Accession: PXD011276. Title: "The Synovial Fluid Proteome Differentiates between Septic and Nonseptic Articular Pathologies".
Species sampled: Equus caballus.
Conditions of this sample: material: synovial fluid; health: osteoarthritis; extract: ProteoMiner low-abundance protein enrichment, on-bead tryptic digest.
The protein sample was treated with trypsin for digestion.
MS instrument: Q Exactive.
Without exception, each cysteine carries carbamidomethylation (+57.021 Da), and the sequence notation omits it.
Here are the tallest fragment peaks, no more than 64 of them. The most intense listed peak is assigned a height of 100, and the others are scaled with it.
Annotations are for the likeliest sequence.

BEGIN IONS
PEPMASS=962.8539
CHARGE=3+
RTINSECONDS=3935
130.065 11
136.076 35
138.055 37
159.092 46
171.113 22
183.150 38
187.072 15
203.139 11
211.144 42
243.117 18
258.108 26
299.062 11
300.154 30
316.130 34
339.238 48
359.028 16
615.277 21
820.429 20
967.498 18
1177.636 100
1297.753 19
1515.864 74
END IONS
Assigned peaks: 820.429 (y8) | 967.498 (y9 +F) | 1177.636 (y11 +PL) | 1515.864 (y14 +PLK) | 171.113 (b2 +IG) | 300.154 (b3 +E) | 615.277 (b5 +WE) | 183.150 (internal-PL-CO) | 187.072 (internal-GE) | 211.144 (internal-PL) | 258.108 (internal-QE) | 316.130 (internal-EW) | 339.238 (internal-PLK) | 136.076 (Imm-Y) | 159.092 (Imm-W)
Candidates:
1. IGEWELIQESSVPLKPLFGPGYTGIR (0.90)
Chemical formula: C135H208N32O38; Calculated mass: 2885.5327 Da; Precursor mass error: +2.5 ppm; Explained intensity: 82%; Cleavages seen: 7 of 25; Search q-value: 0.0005; Species: Equus caballus; Observed mass: 2885.540 Da; Stretches of unproven order: I1-G2, W4-E5, L6-V12, P13-K15, P16-L17, G19-R26